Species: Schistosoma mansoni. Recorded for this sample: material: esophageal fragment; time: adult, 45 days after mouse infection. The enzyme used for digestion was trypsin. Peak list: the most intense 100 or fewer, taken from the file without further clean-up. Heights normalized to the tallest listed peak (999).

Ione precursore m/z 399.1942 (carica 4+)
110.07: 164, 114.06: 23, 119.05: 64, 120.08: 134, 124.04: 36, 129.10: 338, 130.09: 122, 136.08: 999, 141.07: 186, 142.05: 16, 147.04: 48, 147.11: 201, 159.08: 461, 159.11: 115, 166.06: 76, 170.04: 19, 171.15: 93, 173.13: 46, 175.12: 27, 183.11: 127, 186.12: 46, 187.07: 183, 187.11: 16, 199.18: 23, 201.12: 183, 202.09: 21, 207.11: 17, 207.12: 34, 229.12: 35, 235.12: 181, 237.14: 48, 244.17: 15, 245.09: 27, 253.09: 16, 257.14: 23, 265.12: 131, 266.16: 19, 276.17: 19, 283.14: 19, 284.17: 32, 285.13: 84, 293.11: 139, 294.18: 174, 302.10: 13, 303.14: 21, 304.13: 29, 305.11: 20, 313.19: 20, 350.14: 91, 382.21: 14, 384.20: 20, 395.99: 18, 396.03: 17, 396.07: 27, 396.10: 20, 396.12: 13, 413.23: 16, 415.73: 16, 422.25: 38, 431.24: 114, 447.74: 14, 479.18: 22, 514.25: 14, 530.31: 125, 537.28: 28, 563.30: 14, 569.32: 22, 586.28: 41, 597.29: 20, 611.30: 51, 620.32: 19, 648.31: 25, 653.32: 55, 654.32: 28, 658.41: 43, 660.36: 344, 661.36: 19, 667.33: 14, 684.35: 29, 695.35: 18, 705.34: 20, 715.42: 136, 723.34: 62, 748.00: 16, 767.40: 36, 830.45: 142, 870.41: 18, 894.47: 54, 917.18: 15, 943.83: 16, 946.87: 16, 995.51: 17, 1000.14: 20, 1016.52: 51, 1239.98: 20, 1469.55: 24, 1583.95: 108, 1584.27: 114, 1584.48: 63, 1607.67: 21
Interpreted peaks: 147.11 -> y1 | 294.18 -> y2 | 431.24 -> y3 | 530.31 -> y4 | 658.41 -> y5 | 715.42 -> y6 | 830.45 -> y7 | 415.73 -> y7^2 | 1016.52 -> y9 | 187.07 -> b2 | 350.14 -> b3 | 479.18 -> b4 | 129.10 -> y1-H2O | 130.09 -> y1-NH3 | 276.17 -> y2-H2O | 413.23 -> y3-H2O | 695.35 -> y12-H2O^2 | 159.08 -> a2 | 186.12 -> internal-GK | 201.12 -> internal-EV-CO | 229.12 -> internal-EV | 237.14 -> internal-VH | 257.14 -> internal-HF-CO | 265.12 -> internal-YE-CO | 285.13 -> internal-HF | 293.11 -> internal-YE | 302.10 -> internal-GED | 384.20 -> internal-VHF | 422.25 -> internal-GKVH | 110.07 -> Imm-H | 120.08 -> Imm-F | 136.08 -> Imm-Y
Putative peptide: DAYEVGEDGKVHFK [highly likely, 95%]
PTMs: none | Chemical formula: C71H104N18O24